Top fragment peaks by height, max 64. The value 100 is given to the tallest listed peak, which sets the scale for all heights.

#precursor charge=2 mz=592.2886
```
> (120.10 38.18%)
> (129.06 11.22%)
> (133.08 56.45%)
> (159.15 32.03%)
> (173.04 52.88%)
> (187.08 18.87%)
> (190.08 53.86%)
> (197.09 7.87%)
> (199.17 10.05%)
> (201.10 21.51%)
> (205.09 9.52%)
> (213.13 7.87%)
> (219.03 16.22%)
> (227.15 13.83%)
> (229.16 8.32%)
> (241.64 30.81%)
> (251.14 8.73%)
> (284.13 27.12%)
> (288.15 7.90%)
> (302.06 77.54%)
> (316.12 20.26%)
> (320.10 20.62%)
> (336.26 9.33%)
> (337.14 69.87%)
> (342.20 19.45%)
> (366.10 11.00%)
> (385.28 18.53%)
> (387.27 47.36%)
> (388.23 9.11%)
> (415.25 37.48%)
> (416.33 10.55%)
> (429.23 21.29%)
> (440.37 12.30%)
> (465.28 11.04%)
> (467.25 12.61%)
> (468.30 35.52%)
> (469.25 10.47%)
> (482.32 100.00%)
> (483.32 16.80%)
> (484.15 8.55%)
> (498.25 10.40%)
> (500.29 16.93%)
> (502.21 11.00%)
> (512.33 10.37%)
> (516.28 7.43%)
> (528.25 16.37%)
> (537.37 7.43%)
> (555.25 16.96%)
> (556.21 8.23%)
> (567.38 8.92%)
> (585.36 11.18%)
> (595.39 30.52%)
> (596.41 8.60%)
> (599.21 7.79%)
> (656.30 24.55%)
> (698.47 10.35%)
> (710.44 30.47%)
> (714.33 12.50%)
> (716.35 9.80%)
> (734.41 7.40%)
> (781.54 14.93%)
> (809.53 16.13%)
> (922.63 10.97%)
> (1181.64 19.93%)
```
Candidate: VSDIITSMFGN (0.99)
Modified residues: none | Calculated mass: 1182.5591 Da | Error: +3.0 ppm | Share of listed intensity explained: 52% | Bonds covered: 9 of 10 | Neutral mass: 1182.563 Da
Labelled peaks: 120.10 imm. F | 133.08 y1 | 159.15 a2 | 173.04 y2-NH3 | 187.08 b2 | 190.08 y2 | 284.13 b3-H2O | 302.06 b3 | 320.10 y3-NH3 | 337.14 y3 | 387.27 a4 | 415.25 b4 | 416.33 b4 M+1 | 468.30 y4 | 469.25 y4 M+1 | 500.29 a5 | 528.25 b5 | 537.37 y5-H2O | 555.25 y5 | 556.21 y5 M+1 | 656.30 y6 | 698.47 b7-H2O | 716.35 b7

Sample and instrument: The sample analysed here came from Nitrosopumilus maritimus SCM1. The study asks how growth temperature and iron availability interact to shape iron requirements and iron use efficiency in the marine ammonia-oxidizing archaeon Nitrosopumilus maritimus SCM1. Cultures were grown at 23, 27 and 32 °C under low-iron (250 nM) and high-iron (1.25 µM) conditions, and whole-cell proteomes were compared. Proteins were digested with trypsin. Analysis was carried out on Orbitrap Fusion. MS2 resolution: low (0.5 m/z tolerance).